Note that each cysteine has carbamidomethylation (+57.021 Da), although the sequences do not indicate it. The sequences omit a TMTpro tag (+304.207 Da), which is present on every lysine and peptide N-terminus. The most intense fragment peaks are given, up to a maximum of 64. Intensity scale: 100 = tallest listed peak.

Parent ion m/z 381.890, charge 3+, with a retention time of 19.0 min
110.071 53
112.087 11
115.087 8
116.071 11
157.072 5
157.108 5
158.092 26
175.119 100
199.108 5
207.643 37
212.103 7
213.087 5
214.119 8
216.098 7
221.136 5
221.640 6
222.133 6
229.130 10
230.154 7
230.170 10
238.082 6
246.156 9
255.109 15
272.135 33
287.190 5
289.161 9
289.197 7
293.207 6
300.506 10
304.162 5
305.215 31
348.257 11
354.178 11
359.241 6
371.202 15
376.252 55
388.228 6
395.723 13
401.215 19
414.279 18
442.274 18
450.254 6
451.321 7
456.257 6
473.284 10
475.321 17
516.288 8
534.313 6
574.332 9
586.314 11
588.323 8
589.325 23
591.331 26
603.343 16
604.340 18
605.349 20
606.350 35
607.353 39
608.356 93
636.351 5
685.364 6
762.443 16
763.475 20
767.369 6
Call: HQTNLAR, secure, 99%
Formula: C42[13C]7H83N15[15N]2O14; Calculated monoisotopic mass: 1142.6481 Da; Explained intensity: 31%; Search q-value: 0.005; Protein's organism: Mus musculus; Stretches of unproven order: none
Peak identities:
110.071 53 immonium H
112.087 11 immonium R-NH3
115.087 8 n/a
116.071 11 n/a
157.072 5 n/a
157.108 5 y1-H2O
158.092 26 y1-NH3
175.119 100 y1
199.108 5 n/a
207.643 37 n/a
212.103 7 n/a
213.087 5 n/a
214.119 8 n/a
216.098 7 n/a
221.136 5 n/a
221.640 6 b1^2+
222.133 6 n/a
229.130 10 y2-NH3
230.154 7 n/a
230.170 10 n/a
238.082 6 n/a
246.156 9 y2
255.109 15 n/a
272.135 33 n/a
287.190 5 n/a
289.161 9 n/a
289.197 7 n/a
293.207 6 n/a
300.506 10 n/a
304.162 5 n/a
305.215 31 intact tag
348.257 11 n/a
354.178 11 n/a
359.241 6 y3
371.202 15 n/a
376.252 55 n/a
388.228 6 n/a
395.723 13 n/a
401.215 19 n/a
414.279 18 a1
442.274 18 b1
450.254 6 n/a
451.321 7 n/a
456.257 6 y4-NH3
473.284 10 y4
475.321 17 n/a
516.288 8 n/a
534.313 6 n/a
574.332 9 y5
586.314 11 n/a
588.323 8 n/a
589.325 23 n/a
591.331 26 n/a
603.343 16 n/a
604.340 18 n/a
605.349 20 n/a
606.350 35 n/a
607.353 39 n/a
608.356 93 n/a
636.351 5 n/a
685.364 6 y6-NH3
762.443 16 n/a
763.475 20 n/a
767.369 6 n/a

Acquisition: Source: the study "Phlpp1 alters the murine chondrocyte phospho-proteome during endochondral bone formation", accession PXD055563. Species: Mus musculus. Sample details: material: chondrocytes; extract: total protein (unenriched); fraction: 09. Proteins were digested with trypsin. Recorded on Orbitrap Fusion Lumos.